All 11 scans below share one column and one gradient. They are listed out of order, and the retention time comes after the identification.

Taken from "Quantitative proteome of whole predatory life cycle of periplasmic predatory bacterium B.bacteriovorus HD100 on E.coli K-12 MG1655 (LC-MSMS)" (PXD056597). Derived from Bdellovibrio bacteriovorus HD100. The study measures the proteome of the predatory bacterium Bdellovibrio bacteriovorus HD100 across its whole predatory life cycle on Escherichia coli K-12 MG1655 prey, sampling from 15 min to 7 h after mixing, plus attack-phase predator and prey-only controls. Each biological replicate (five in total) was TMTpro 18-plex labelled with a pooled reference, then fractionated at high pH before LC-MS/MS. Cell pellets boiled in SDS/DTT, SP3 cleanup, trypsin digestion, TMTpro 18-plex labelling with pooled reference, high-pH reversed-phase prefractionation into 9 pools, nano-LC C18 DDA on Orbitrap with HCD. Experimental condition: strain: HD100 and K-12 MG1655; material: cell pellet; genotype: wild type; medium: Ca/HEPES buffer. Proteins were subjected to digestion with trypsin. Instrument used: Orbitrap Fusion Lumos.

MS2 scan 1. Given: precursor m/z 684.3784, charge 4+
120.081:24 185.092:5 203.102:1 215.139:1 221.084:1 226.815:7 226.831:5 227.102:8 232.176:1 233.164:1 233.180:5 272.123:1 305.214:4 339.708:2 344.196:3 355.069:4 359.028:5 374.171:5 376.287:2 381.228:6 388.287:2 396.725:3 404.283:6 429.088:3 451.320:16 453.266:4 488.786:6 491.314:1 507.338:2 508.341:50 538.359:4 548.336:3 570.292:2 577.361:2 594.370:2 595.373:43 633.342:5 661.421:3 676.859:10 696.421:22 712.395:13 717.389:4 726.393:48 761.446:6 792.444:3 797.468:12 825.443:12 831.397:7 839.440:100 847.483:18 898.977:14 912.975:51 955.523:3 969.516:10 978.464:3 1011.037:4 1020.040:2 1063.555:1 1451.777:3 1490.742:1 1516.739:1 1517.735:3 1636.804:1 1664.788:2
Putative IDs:
1. [TMTpro]-VSGLADFRDSVPEFLTTSGK[TMTpro]	99%
Ions assigned:
m/z 120.081: F immonium
m/z 185.092: internal-TT-H2O
m/z 203.102: internal-TT
m/z 215.139: internal-LT
m/z 227.102: internal-PE
m/z 305.214: whole tag
m/z 339.708: y(4)-H2O++
m/z 374.171: internal-PEF
m/z 376.287: a(1)
m/z 404.283: b(1)
m/z 451.320: y(1)
m/z 491.314: b(2)
m/z 508.341: y(2)
m/z 548.336: b(3)
m/z 577.361: y(3)-H2O
m/z 595.373: y(3)
m/z 633.342: b(9)++
m/z 661.421: b(4)
m/z 676.859: b(10)++
m/z 696.421: y(4)
m/z 717.389: b(11)-H2O++
m/z 726.393: b(11)++
m/z 797.468: y(5)
m/z 839.440: b(13)++
m/z 847.483: b(6)
m/z 912.975: b(14)++
m/z 969.516: b(15)++
m/z 1011.037: b(16)-H2O++
m/z 1020.040: b(16)++
m/z 1451.777: b(11)
Retention time: 84.8 min

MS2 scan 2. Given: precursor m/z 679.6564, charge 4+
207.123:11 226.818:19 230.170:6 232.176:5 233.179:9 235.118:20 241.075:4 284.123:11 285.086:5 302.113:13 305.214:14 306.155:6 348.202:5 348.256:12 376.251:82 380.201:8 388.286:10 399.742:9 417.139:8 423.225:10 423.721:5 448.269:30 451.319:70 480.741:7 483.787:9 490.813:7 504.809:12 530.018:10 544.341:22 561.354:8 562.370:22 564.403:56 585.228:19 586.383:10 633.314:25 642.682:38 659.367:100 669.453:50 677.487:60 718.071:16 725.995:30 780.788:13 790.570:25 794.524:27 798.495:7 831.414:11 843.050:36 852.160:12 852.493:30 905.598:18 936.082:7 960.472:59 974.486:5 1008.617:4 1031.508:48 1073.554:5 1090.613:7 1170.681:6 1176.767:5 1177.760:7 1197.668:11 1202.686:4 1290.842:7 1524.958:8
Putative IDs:
1. [TMTpro]-APADWDAPHIK[TMTpro]DILIK[TMTpro]	99%
Ions assigned:
m/z 207.123: internal-PH-CO
m/z 235.118: internal-PH
m/z 284.123: internal-PAD
m/z 302.113: internal-DW
m/z 305.214: whole tag
m/z 306.155: internal-APH
m/z 348.202: internal-PHI
m/z 348.256: a(1)
m/z 376.251: b(1)
m/z 417.139: internal-DWD
m/z 451.319: y(1)
m/z 530.018: y(8)+++
m/z 544.341: b(3)
m/z 562.370: y(9)+++
m/z 564.403: y(2)
m/z 585.228: internal-PADWD
m/z 633.314: b(9)++
m/z 642.682: b(12)+++
m/z 659.367: b(4)
m/z 669.453: y(6)++
m/z 677.487: y(3)
m/z 718.071: b(14)+++
m/z 725.995: y(7)++
m/z 780.788: y(15)+++
m/z 790.570: y(4)
m/z 794.524: y(8)++
m/z 843.050: y(9)++
m/z 905.598: y(5)
m/z 936.082: y(11)++
m/z 960.472: b(6)
m/z 1008.617: internal-PHIK[TMTpro]DI
m/z 1031.508: b(7)
m/z 1170.681: y(15)++
Retention time: 80.8 min

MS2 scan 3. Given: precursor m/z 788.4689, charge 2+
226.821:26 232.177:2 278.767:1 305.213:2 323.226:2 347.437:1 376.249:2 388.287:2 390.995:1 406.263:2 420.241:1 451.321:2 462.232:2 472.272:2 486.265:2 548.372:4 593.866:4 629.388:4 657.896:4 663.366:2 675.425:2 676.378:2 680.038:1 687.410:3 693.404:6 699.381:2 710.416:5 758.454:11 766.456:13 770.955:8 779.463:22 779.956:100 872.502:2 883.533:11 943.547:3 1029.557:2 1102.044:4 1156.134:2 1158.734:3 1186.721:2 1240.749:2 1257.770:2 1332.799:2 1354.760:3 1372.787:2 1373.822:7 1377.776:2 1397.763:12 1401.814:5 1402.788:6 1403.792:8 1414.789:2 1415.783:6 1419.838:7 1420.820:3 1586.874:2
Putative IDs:
1. [TMTpro]-TMRPVAILAGSR	99%
Ions assigned:
m/z 305.213: whole tag
m/z 406.263: b(1)
m/z 472.272: b(6)-NH3++
m/z 486.265: y(5)-NH3
m/z 593.866: b(8)++
m/z 629.388: b(9)++
m/z 657.896: b(10)++
m/z 676.378: b(3)-NH3
m/z 687.410: y(7)
m/z 693.404: b(3)
m/z 779.463: precursor-H2O++
m/z 779.956: precursor-NH3++
m/z 872.502: b(5)-NH3
m/z 883.533: y(9)
m/z 943.547: b(6)-NH3
m/z 1158.734: a(8)
m/z 1186.721: b(8)
m/z 1240.749: b(9)-NH3
m/z 1257.770: b(9)
m/z 1373.822: a(11)
m/z 1401.814: b(11)
Retention time: 60.4 min

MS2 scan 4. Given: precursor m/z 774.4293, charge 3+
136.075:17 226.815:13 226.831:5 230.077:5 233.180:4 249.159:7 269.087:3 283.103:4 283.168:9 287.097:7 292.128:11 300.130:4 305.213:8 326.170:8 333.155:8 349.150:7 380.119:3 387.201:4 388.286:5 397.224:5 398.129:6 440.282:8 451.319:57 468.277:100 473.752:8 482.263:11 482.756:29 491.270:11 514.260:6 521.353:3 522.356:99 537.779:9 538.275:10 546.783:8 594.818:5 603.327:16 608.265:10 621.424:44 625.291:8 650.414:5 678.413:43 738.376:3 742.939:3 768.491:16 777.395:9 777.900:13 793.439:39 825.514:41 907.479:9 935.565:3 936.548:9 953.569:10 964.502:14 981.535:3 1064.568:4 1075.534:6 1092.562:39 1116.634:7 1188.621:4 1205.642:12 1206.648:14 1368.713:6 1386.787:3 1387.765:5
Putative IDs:
1. [TMTpro]-YPLDNGQLYQGFVAK[TMTpro]	99%
Ions assigned:
m/z 136.075: Y immonium
m/z 230.077: internal-DN
m/z 287.097: internal-DNG
m/z 292.128: internal-YQ
m/z 300.130: internal-NGQ
m/z 305.213: whole tag
m/z 326.170: internal-PLD
m/z 333.155: internal-QGF
m/z 349.150: internal-YQG
m/z 440.282: a(1)
m/z 451.319: y(1)
m/z 468.277: b(1)
m/z 522.356: y(2)
m/z 621.424: y(3)
m/z 625.291: internal-PLDNGQ
m/z 650.414: a(3)
m/z 678.413: b(3)
m/z 768.491: y(4)
m/z 793.439: b(4)
m/z 825.514: y(5)
m/z 907.479: b(5)
m/z 936.548: y(6)-NH3
m/z 953.569: y(6)
m/z 964.502: b(6)
m/z 1064.568: a(7)
m/z 1075.534: b(7)-NH3
m/z 1092.562: b(7)
m/z 1116.634: y(7)
m/z 1188.621: b(8)-NH3
m/z 1205.642: b(8)
m/z 1206.648: b(8) isotope
m/z 1368.713: b(9)
Retention time: 80.6 min

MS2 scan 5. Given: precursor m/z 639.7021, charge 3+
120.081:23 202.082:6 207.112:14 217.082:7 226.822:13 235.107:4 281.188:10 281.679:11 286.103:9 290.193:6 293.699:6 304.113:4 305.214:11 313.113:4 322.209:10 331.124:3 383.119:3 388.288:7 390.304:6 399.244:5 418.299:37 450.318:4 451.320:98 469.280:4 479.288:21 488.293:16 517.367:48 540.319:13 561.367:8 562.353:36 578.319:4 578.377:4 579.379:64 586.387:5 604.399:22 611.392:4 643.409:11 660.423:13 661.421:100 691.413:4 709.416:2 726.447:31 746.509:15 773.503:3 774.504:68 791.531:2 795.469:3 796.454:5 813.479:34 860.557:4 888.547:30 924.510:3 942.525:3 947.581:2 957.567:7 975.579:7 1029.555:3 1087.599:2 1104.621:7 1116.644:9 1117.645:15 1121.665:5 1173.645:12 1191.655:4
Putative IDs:
1. [TMTpro]-LVSGLNSESFQK[TMTpro]	99%
Ions assigned:
m/z 120.081: F immonium
m/z 202.082: internal-NS
m/z 207.112: internal-SF-CO
m/z 217.082: internal-SE
m/z 235.107: internal-SF
m/z 281.679: y(2)-NH3++
m/z 286.103: internal-SES-H2O
m/z 290.193: y(2)++
m/z 304.113: internal-SES
m/z 305.214: whole tag
m/z 313.113: internal-NSE-H2O
m/z 331.124: internal-NSE
m/z 390.304: a(1)
m/z 418.299: b(1)
m/z 451.320: y(1)
m/z 517.367: b(2)
m/z 561.367: y(2)-H2O
m/z 562.353: y(2)-NH3
m/z 579.379: y(2)
m/z 586.387: b(3)-H2O
m/z 604.399: b(3)
m/z 643.409: b(4)-H2O
m/z 661.421: b(4)
m/z 709.416: y(3)-NH3
m/z 726.447: y(3)
m/z 746.509: a(5)
m/z 774.504: b(5)
m/z 795.469: y(4)-H2O
m/z 796.454: y(4)-NH3
m/z 813.479: y(4)
m/z 860.557: a(6)
m/z 888.547: b(6)
m/z 924.510: y(5)-H2O
m/z 942.525: y(5)
m/z 947.581: a(7)
m/z 957.567: b(7)-H2O
m/z 975.579: b(7)
m/z 1029.555: y(6)
m/z 1087.599: b(8)-NH3
m/z 1104.621: b(8)
m/z 1173.645: b(9)-H2O
m/z 1191.655: b(9)
Retention time: 70.3 min

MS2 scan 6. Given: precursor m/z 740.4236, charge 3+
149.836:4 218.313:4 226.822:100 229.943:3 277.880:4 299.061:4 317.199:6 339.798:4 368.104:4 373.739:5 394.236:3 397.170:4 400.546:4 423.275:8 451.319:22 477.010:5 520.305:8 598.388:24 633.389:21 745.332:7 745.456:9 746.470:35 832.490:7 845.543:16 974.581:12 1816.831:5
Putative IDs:
1. [TMTpro]-NTLLVELGDQSFFK[TMTpro]	99%
Ions assigned:
m/z 451.319: y(1)
m/z 520.305: b(2)
m/z 598.388: y(2)
m/z 633.389: b(3)
m/z 745.456: y(3)
m/z 746.470: b(4)
m/z 832.490: y(4)
m/z 845.543: b(5)
m/z 974.581: b(6)
Retention time: 89.2 min

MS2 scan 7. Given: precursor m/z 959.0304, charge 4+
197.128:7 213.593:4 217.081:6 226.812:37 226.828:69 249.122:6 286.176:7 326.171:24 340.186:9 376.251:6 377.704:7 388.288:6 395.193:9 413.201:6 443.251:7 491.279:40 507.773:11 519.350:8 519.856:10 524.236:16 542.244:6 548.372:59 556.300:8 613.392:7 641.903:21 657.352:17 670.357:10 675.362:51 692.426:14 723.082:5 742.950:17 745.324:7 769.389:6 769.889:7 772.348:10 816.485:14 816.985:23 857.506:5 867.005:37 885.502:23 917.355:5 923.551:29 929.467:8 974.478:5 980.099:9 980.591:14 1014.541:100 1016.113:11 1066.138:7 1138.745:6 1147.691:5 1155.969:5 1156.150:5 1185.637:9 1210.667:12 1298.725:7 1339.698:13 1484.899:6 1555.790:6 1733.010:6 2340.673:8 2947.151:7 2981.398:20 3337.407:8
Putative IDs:
1. [TMTpro]-ADPSPIEPVESEFTALITFTTGSTGK[TMTpro]PK[TMTpro]	99%
Ions assigned:
m/z 197.128: internal-PV
m/z 217.081: internal-ES
m/z 249.122: internal-FT
m/z 286.176: internal-TAL
m/z 326.171: internal-EPV
m/z 340.186: internal-PIE
m/z 376.251: b(1)
m/z 413.201: internal-PVES
m/z 491.279: b(2)
m/z 519.350: y(4)++
m/z 519.856: y(4)++ isotope
m/z 542.244: internal-PVESE
m/z 548.372: y(2)
m/z 613.392: y(6)++
m/z 641.903: y(7)++
m/z 657.352: b(4)-H2O
m/z 675.362: b(4)
m/z 692.426: y(8)++
m/z 742.950: y(9)++
m/z 816.485: y(10)++
m/z 816.985: y(10)++ isotope
m/z 857.506: a(6)
m/z 867.005: y(11)++
m/z 885.502: b(6)
m/z 923.551: y(12)++
m/z 980.099: y(13)++
m/z 1014.541: b(7)
m/z 1066.138: y(15)++
m/z 1138.745: y(5)
m/z 1210.667: b(9)
m/z 1339.698: b(10)
m/z 1484.899: y(9)
m/z 1555.790: b(12)
m/z 1733.010: y(11)
Retention time: 94.3 min

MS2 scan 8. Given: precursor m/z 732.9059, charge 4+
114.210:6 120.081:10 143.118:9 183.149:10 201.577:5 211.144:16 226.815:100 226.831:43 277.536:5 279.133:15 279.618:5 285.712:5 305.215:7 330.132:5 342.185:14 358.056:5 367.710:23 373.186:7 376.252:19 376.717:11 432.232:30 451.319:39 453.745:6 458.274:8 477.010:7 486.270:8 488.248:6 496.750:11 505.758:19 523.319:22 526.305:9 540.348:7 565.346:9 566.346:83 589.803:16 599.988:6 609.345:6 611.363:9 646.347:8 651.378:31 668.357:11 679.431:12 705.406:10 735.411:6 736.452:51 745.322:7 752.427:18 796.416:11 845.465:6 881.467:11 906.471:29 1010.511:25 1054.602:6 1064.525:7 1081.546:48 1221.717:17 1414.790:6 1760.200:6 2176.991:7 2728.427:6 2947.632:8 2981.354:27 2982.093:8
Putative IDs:
1. [TMTpro]-AFQTEEAPLMIATPAFGLGIDK[TMTpro]	99%
Ions assigned:
m/z 120.081: F immonium
m/z 183.149: internal-PL-CO
m/z 211.144: internal-PL
m/z 305.215: whole tag
m/z 330.132: internal-EEA
m/z 342.185: internal-PLM
m/z 373.186: internal-PAFG
m/z 376.252: b(1)
m/z 451.319: y(1)
m/z 486.270: internal-PAFGL
m/z 523.319: b(2)
m/z 526.305: internal-PLMIA
m/z 566.346: y(2)
m/z 611.363: y(9)++
m/z 651.378: b(3)
m/z 679.431: y(3)
m/z 736.452: y(4)
m/z 752.427: b(4)
m/z 881.467: b(5)
m/z 1010.511: b(6)
m/z 1064.525: b(7)-NH3
m/z 1081.546: b(7)
m/z 1221.717: y(9)
Retention time: 91.3 min

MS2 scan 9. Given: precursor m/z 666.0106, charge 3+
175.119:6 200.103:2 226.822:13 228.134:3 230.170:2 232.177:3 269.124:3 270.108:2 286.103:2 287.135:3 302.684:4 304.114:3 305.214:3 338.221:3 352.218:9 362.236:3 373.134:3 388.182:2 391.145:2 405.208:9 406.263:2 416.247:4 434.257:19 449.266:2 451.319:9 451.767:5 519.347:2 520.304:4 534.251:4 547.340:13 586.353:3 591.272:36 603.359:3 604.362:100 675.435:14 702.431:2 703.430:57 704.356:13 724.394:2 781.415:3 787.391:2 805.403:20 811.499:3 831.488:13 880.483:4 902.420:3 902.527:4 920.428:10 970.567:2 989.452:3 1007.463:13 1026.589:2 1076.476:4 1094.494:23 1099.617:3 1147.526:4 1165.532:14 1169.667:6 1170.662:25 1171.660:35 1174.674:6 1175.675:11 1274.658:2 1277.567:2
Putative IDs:
1. [TMTpro]-ELGVQASSDTIGETER	99%
Ions assigned:
m/z 175.119: y(1)
m/z 200.103: internal-QA
m/z 228.134: internal-VQ
m/z 286.103: internal-SDT-H2O
m/z 287.135: y(2)-NH3
m/z 304.114: internal-SDT
m/z 305.214: whole tag
m/z 388.182: y(3)-NH3
m/z 391.145: internal-SSDT
m/z 405.208: y(3)
m/z 406.263: a(1)
m/z 434.257: b(1)
m/z 519.347: a(2)
m/z 534.251: y(4)
m/z 547.340: b(2)
m/z 586.353: b(3)-H2O
m/z 591.272: y(5)
m/z 604.362: b(3)
m/z 675.435: a(4)
m/z 703.430: b(4)
m/z 704.356: y(6)
m/z 787.391: y(7)-H2O
m/z 805.403: y(7)
m/z 831.488: b(5)
m/z 902.420: y(8)-H2O
m/z 902.527: b(6)
m/z 920.428: y(8)
m/z 989.452: y(9)-H2O
m/z 1007.463: y(9)
m/z 1076.476: y(10)-H2O
m/z 1094.494: y(10)
m/z 1147.526: y(11)-H2O
m/z 1165.532: y(11)
m/z 1274.658: b(10)-H2O
Likely interfering peptide: [TMTpro]-GSAFGGVK[TMTpro] (2+, m/z 665.90): b(2) 449.266, y(1) 451.319, b(3) 520.304, b(5) 724.394, b(6) 781.415, y(5) 811.499, b(7) 880.483
Retention time: 53.2 min

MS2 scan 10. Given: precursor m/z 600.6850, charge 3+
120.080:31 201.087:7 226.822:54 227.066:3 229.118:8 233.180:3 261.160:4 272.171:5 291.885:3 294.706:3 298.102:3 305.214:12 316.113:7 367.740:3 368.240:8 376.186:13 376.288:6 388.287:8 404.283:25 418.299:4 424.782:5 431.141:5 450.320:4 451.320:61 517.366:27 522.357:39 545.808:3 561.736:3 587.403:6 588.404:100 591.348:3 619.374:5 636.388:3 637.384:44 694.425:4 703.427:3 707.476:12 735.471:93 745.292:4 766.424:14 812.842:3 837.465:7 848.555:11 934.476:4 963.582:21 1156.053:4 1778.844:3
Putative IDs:
1. [TMTpro]-VLAFLDAEDAK[TMTpro]	99%
Ions assigned:
m/z 120.080: F immonium
m/z 201.087: internal-AE
m/z 229.118: internal-LD
m/z 261.160: internal-FL
m/z 298.102: internal-DAE-H2O
m/z 305.214: whole tag
m/z 316.113: internal-DAE
m/z 376.186: internal-FLD
m/z 376.288: a(1)
m/z 404.283: b(1)
m/z 431.141: internal-DAED
m/z 451.320: y(1)
m/z 517.366: b(2)
m/z 522.357: y(2)
m/z 588.404: b(3)
m/z 619.374: y(3)-H2O
m/z 637.384: y(3)
m/z 707.476: a(4)
m/z 735.471: b(4)
m/z 766.424: y(4)
m/z 837.465: y(5)
m/z 848.555: b(5)
m/z 934.476: y(6)-H2O
m/z 963.582: b(6)
Retention time: 87.9 min

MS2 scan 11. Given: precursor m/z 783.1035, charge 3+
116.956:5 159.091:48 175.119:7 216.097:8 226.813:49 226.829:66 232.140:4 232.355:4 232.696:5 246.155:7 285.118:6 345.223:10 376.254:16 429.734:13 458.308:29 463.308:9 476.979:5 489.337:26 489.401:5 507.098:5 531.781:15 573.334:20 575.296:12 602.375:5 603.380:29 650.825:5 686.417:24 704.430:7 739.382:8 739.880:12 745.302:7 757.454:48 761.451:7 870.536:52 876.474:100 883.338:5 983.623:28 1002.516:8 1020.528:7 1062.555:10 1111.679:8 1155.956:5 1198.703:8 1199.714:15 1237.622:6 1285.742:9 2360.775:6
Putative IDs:
1. [TMTpro]-AINTGDWSSQLLALDLVAR	99%
Ions assigned:
m/z 159.091: W immonium
m/z 175.119: y(1)
m/z 216.097: internal-NT
m/z 246.155: y(2)
m/z 345.223: y(3)
m/z 376.254: b(1)
m/z 458.308: y(4)
m/z 489.337: b(2)
m/z 573.334: y(5)
m/z 603.380: b(3)
m/z 686.417: y(6)
m/z 704.430: b(4)
m/z 757.454: y(7)
m/z 761.451: b(5)
m/z 870.536: y(8)
m/z 876.474: b(6)
m/z 983.623: y(9)
m/z 1062.555: b(7)
m/z 1111.679: y(10)
m/z 1198.703: y(11)
m/z 1285.742: y(12)
Retention time: 90.8 min